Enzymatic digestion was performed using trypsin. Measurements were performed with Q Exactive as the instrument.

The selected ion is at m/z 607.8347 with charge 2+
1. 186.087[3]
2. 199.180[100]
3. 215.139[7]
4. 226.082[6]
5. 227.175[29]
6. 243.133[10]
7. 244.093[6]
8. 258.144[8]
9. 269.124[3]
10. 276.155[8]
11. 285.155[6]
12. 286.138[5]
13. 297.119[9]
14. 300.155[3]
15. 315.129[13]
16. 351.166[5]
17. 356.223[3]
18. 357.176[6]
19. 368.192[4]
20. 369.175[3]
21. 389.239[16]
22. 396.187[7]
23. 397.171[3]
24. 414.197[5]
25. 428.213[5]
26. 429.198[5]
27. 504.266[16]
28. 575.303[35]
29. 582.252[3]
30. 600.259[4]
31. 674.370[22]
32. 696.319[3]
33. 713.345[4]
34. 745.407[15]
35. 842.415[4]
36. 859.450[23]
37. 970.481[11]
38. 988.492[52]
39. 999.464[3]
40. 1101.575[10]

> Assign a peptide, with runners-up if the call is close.
IIENAVADLEK (confidence 99%)

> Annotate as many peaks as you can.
{"186.087": "int(NA)", "199.180": "a2", "215.139": "int(IE-CO)", "226.082": "int(EN-H2O)", "227.175": "b2", "243.133": "int(IE)", "244.093": "int(EN)", "258.144": "y2-H2O", "276.155": "y2", "285.155": "int(NAV)", "286.138": "int(VAD)", "297.119": "int(ENA-H2O)", "300.155": "int(ADL)", "315.129": "int(ENA)", "357.176": "int(IEN)", "389.239": "y3", "414.197": "int(ENAV)", "428.213": "int(IENA)", "429.198": "int(ADLE)", "504.266": "y4", "575.303": "y5", "674.370": "y6", "745.407": "y7", "859.450": "y8", "970.481": "y9-H2O", "988.492": "y9", "1101.575": "y10"}

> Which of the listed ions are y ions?
y2, y3, y4, y5, y6, y7, y8, y9 and y10.

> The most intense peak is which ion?
The peak at m/z 199.180 belongs to a2, i.e. the first 2 residues (II), charge 1+, minus CO.

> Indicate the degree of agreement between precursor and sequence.
Compared with the calculated m/z (607.8350), the error amounts to -0.5 ppm.

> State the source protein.
Large ribosomal subunit protein uL5 (rplE, Q9HWE7), residues 49 to 59.